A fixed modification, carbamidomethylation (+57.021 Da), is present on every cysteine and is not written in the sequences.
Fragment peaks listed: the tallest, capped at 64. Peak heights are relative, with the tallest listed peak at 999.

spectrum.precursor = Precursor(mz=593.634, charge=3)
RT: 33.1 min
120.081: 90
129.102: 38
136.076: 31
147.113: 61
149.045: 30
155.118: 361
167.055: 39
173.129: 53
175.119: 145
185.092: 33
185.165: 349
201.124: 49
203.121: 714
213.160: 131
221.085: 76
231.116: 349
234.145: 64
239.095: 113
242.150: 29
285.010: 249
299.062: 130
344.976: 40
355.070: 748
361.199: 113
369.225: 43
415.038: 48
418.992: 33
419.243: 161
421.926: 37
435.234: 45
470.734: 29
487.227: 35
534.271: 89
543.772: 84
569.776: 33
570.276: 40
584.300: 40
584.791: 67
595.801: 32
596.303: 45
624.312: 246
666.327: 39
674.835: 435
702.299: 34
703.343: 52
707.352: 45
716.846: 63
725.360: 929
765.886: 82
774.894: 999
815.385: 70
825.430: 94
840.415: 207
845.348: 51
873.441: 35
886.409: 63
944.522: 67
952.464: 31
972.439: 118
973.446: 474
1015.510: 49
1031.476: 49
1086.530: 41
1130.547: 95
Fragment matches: 175.119 -> y1 +R; 419.243 -> y3 +IM; 534.271 -> y4 +D; 595.801 -> y10(2+); 624.312 -> y11(2+) +G; 674.835 -> y12(2+) +T; 725.360 -> y13(2+) +T; 774.894 -> y14(2+) +V; 840.415 -> y15(2+) +M; 231.116 -> b2 +VM; 666.327 -> y12-NH3(2+); 716.846 -> y13-NH3(2+); 765.886 -> y14-H2O(2+); 203.121 -> a2; 173.129 -> int. VT-CO; 201.124 -> int. VT; 596.303 -> y10(2+) 13C
Peptide: VMVTTGGTNLRDDIMR
Match confidence: very high
Also possible: nothing close
Theoretical neutral mass: 1777.8815 Da | Cleavages seen: 9 of 15 | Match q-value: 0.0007 | Measured neutral mass: 1777.880 Da | Residues the ladder does not order: G7-D12, I14-M15

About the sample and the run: Protease used: trypsin. Acquisition instrument: Orbitrap Fusion.